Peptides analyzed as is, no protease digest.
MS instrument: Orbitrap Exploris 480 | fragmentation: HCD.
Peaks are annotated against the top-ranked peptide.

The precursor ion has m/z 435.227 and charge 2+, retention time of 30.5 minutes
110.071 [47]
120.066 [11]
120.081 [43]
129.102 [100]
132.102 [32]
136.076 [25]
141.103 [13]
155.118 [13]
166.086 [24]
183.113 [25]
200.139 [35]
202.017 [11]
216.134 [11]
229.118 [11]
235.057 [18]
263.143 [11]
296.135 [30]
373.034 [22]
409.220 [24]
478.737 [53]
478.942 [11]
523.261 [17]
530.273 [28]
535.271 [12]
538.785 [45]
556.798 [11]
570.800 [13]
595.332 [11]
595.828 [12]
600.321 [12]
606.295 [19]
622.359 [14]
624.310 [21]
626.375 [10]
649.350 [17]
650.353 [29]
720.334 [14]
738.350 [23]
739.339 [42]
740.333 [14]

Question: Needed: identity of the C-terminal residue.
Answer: Leucine or isoleucine (L/I)

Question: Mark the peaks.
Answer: 132.102 = y_1; 296.135 = b_3; 409.220 = b_4; 523.261 = b_6; 624.310 = b_7; 738.350 = b_8; 229.118 = y_2-NH3; 606.295 = b_7-H2O; 110.071 = immonium H

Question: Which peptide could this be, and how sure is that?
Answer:
1. GTHLGGTNL (prob. 99%)

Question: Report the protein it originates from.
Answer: Small ribosomal subunit protein uS2B (RPSA2, A0A8I5KQE6, Homo sapiens), residues 22 to 30; it is shared, with other genes numbering 1.

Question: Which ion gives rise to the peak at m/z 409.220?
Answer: The ion at m/z 409.220 is b_4, corresponding to the first 4 residues (GTHL), charge 1+.

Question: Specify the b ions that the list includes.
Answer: b3, b4, b6, b7 and b8.

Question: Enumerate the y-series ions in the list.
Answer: y1.